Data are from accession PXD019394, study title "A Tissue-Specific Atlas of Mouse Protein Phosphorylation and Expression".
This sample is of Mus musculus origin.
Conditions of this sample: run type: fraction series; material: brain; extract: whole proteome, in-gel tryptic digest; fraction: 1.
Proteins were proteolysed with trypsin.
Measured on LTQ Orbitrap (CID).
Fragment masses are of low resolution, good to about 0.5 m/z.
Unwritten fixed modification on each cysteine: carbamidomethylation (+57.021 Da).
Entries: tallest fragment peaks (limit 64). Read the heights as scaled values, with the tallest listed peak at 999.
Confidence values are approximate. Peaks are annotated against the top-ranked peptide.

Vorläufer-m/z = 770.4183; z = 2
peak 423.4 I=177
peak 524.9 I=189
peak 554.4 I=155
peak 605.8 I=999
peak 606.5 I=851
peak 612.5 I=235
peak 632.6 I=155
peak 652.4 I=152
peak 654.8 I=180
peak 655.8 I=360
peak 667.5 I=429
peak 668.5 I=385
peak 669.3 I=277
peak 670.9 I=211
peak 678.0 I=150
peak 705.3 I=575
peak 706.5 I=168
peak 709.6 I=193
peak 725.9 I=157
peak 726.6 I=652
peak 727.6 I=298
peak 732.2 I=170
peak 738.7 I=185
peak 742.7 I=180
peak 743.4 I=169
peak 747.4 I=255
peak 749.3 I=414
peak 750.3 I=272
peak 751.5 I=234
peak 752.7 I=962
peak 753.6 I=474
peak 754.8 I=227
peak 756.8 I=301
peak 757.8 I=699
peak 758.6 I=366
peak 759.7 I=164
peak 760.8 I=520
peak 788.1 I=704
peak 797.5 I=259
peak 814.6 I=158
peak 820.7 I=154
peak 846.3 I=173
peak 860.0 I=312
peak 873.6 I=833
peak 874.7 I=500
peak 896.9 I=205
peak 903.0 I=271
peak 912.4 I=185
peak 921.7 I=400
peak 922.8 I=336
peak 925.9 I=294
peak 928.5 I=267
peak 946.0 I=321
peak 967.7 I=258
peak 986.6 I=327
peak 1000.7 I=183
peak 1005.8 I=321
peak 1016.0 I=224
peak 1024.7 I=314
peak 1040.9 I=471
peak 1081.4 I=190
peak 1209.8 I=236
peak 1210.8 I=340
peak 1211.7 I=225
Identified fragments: 612.5 (y5), 726.6 (y6), 873.6 (y7), 986.6 (y8), 632.6 (y10^2), 554.4 (b4), 667.5 (b5), 814.6 (b6), 928.5 (b7), 797.5 (b6-NH3), 727.6 (y6 isotope), 874.7 (y7 isotope)
Matches: {"LYNYIFNPVLQR": "good"}
PTMs: none | Calculated monoisotopic mass: 1538.8245 Da | Mass error: -1.6 ppm | Cleavages seen: 5 of 11 | Taxon: Mus musculus | Order taken from the database: L1-Y2, N3-Y4, P8-R12